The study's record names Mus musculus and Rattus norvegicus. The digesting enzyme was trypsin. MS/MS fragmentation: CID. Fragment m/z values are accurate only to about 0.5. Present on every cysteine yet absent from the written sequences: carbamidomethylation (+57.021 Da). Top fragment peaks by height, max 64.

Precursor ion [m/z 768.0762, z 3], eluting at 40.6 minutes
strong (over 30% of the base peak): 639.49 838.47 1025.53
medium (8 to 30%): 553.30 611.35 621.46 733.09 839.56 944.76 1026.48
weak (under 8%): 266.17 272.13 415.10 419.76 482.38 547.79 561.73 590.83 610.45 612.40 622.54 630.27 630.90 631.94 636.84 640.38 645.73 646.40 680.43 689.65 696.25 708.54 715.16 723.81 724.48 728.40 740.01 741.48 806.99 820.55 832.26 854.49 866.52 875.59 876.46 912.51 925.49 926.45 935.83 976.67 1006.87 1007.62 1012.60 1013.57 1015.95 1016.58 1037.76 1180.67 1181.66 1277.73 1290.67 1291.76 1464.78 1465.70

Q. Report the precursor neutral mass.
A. It is 2301.207 Da, since (m/z − 1.00728) × 3 gives that value.

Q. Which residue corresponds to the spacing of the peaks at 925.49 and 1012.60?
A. That is a gap of 87.11, so it matches serine (S) (residue mass 87.03).

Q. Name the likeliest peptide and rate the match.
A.
  VEGEPQKGSLPPASSPTSPALPR, 99%

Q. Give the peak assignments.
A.
ion	m/z
y2	272.13
b4	415.10
y8 2+	419.76
y5	553.30
b11 2+	561.73
y12 2+	590.83
b13-H2O 2+	636.84
y13 2+	639.49
b14-H2O 2+	680.43
b14 2+	689.65
b15 2+	733.09
y7	741.48
y8	838.47
y8 isotope	839.56
b18-H2O 2+	866.52
y9	925.49
y9 isotope	926.45
y19 2+	944.76
y10	1012.60
y10 isotope	1013.57
b21 2+	1015.95
b10	1025.53
b10 isotope	1026.48
y21 2+	1037.76
y12	1180.67
y12 isotope	1181.66
y13	1277.73
b13	1290.67
b13 isotope	1291.76
b15	1464.78
b15 isotope	1465.70